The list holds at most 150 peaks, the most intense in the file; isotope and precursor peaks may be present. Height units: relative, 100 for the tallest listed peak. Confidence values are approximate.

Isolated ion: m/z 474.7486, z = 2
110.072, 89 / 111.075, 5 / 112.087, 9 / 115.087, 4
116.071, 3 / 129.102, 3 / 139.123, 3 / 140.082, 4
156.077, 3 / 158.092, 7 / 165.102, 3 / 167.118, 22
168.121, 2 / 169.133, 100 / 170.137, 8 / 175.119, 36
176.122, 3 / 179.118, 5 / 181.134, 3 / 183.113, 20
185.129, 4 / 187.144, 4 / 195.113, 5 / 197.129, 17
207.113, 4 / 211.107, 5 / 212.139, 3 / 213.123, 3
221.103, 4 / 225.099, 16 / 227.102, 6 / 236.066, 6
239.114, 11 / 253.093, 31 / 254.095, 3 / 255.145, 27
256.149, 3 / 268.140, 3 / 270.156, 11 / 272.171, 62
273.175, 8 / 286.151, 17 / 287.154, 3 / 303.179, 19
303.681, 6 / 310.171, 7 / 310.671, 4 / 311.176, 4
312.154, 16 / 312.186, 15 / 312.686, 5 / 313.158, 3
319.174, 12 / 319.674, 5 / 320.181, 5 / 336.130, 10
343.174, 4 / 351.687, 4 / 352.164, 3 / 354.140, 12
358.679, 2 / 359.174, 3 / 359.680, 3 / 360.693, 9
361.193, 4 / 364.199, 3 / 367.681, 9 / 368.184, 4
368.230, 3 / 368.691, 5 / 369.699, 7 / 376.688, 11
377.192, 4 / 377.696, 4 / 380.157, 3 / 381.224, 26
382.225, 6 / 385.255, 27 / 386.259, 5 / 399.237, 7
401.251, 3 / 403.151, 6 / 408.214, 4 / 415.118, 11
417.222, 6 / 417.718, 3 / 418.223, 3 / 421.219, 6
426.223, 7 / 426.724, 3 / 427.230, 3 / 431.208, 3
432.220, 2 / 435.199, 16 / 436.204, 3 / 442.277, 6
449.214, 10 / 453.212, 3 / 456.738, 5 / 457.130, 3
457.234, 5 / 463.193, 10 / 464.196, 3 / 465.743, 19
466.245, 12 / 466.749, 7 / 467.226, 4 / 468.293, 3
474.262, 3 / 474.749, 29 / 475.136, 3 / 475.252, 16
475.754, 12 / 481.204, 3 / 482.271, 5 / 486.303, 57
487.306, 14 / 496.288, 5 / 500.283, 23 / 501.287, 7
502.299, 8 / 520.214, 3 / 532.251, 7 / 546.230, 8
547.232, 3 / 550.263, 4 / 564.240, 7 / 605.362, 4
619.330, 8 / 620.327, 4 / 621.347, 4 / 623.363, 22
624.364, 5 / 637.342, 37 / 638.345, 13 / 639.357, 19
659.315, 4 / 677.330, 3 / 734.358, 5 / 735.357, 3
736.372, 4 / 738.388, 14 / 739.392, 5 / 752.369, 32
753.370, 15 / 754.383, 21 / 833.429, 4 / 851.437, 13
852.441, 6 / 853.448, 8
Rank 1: TIM(+15.99)SDLPR - leaning
Peak annotations:
112.087 → R-NH3 immonium
158.092 → y1-NH3
175.119 → y1
176.122 → y1 isotope
187.144 → a2
197.129 → b2-H2O
255.145 → y2-NH3
256.149 → y2-NH3 isotope
272.171 → y2
273.175 → y2 isotope
358.679 → y6-H2O++
359.174 → y6-NH3++
367.681 → y6++
368.184 → y6++ isotope
368.230 → y3-NH3
385.255 → y3
386.259 → y3 isotope
449.214 → b4
465.743 → precursor-H2O++
466.245 → precursor-H2O++ isotope
466.749 → precursor-H2O++ 2nd isotope
474.749 → precursor++
475.252 → precursor++ isotope
475.754 → precursor++ 2nd isotope
482.271 → y4-H2O
500.283 → y4
501.287 → y4 isotope
546.230 → b5-H2O
547.232 → b5-H2O isotope
564.240 → b5
659.315 → b6-H2O
677.330 → b6
734.358 → y6
735.357 → y6 isotope

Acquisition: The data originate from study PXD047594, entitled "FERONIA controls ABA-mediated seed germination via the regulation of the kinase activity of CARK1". Taxon: Arabidopsis thaliana. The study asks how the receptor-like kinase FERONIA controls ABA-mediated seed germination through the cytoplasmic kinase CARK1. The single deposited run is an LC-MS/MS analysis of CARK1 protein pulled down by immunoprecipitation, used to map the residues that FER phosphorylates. The protein sample was treated with trypsin for digestion. The fragmentation method was HCD, and the measurements were made on Q Exactive HF.